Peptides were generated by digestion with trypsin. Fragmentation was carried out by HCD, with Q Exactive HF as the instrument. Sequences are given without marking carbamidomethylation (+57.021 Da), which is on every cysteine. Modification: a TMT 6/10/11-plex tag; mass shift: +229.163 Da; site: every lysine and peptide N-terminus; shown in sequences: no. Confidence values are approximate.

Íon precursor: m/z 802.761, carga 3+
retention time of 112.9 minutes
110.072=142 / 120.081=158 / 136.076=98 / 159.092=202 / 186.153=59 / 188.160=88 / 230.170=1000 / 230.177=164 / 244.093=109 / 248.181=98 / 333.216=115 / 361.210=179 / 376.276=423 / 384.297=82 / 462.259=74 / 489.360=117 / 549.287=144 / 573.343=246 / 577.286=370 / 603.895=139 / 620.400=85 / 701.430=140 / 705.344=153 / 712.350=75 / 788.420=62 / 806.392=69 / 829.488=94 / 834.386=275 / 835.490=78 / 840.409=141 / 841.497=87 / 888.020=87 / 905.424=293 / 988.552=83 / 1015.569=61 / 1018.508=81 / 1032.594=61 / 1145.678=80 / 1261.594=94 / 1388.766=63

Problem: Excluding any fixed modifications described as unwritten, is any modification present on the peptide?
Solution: No, nothing to report.

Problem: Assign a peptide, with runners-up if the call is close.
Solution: MTDQEAIQDLWQWRK, probability 99%

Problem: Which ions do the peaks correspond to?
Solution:
mz,ion
159.092,Imm-W
230.170,intact tag
244.093,internal-DQ
333.216,a1+
361.210,b1+
376.276,y1+
462.259,b2+
549.287,a3+
573.343,y6++
577.286,b3+
701.430,y3-NH3+
705.344,b4+
806.392,a5+
829.488,y4-NH3+
834.386,b5+
905.424,b6+
1015.569,y5-NH3+
1018.508,b7+
1032.594,y5+
1145.678,y6+
1261.594,b9+
1388.766,y8+
Probably mixed in: FGDYQCNSAMGISQMLK (3+, m/z 803.40): y2+ 489.360, y3+ 620.400, b4+ 712.350, y5+ 835.490, b5+ 840.409